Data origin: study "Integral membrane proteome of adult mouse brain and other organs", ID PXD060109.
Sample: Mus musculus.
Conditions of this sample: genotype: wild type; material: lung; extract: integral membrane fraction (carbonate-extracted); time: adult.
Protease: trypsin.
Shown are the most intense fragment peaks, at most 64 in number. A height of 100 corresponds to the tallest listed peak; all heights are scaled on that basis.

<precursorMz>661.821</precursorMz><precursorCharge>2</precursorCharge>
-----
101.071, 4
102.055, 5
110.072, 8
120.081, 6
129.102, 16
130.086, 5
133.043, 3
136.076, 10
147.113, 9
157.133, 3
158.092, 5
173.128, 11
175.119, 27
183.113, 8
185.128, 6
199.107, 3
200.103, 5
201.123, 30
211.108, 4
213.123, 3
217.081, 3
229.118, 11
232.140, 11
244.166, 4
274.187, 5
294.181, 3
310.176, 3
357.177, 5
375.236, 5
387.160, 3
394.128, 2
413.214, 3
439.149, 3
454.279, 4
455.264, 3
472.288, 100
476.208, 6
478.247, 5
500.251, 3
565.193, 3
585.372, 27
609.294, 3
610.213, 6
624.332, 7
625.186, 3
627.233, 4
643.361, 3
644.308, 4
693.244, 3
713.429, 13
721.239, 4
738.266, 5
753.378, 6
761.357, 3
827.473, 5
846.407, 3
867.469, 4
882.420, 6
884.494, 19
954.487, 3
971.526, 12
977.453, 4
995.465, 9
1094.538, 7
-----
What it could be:
- ISC[+47.9847]SGNQLPTVR	very likely, 90%
Calculated mass: 1321.6296 Da; Cleavages seen: 10 of 11; From protein: Collagen alpha-3(VI) chain (Col6a3, E9PWQ3); Residues: 1872-1883; Protein's organism: Mus musculus
Annotated peaks:
y1 +R 175.119
y2 +V 274.187
y3 +T 375.236
y4 +P 472.288
y5 +L 585.372
y6 +Q 713.429
y7 +N 827.473
y8 +G 884.494
y9 +S 971.526
b2 +IS 201.123
b4 +C[+47.9847]S 439.149
b6 +GN 610.213
b7 +Q 738.266
y1-NH3 158.092
y4-H2O 454.279
y4-NH3 455.264
y8-NH3 867.469
b2-H2O 183.113
b7-NH3 721.239
a2 173.128
int(PT) 199.107
int(SGNQ) 387.160
int(GNQL) 413.214
Q immonium 101.071